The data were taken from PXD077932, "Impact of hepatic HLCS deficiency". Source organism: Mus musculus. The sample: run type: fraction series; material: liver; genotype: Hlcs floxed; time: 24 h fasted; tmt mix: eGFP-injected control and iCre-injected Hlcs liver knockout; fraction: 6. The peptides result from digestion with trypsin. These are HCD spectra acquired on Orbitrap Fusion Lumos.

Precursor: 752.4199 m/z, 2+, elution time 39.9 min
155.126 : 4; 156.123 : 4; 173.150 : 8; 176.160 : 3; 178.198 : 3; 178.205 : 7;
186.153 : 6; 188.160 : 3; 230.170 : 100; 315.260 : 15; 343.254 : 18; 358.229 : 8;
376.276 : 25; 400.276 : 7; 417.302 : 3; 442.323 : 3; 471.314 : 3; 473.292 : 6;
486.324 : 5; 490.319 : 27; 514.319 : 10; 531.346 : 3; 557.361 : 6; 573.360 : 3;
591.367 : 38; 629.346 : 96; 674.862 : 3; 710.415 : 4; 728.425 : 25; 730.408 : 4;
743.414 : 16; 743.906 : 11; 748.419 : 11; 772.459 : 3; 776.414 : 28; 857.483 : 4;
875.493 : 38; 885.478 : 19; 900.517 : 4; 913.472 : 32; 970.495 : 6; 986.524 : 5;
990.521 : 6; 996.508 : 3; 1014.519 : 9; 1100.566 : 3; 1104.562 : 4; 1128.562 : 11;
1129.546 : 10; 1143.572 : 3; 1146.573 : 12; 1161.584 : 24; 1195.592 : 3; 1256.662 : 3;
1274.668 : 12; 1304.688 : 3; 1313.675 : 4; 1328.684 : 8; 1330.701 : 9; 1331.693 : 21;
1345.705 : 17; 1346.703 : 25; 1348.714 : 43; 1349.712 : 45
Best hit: (tmt)-LGNDFHTNK(tmt)
Match probability: 99%
PTMs: a TMT 6/10/11-plex tag on the N-terminus and a TMT 6/10/11-plex tag on K9; Monoisotopic mass: 1502.8247 Da; Precursor error: +0.3 ppm; From protein: Small ribosomal subunit protein eS17 (Rps17, P63276); Location: 24-32; Species: Mus musculus; Neutral mass: 1502.825 Da
Peak identities:
- 230.170: tag ion
- 629.346: b4
- 591.367: y3
- 875.493: y5
- 913.472: b6
- 776.414: b5
- 490.319: y2
- 728.425: y4
- 376.276: y1
- 1161.584: y8
- 885.478: a6
- 343.254: b1
- 743.414: prec-H2O(2+)
- 315.260: a1
- 1128.562: b8
- 743.906: prec-NH3(2+)
- 748.419: a5
- 514.319: b3
- 1014.519: b7
- 400.276: b2
- 990.521: y6
- 473.292: y2-NH3
- 986.524: a7
- 486.324: a3
- 857.483: y5-H2O
- 710.415: y4-H2O
- 1104.562: y7
- 1100.566: a8
- 573.360: y3-H2O
- 996.508: b7-H2O
- 1143.572: y8-H2O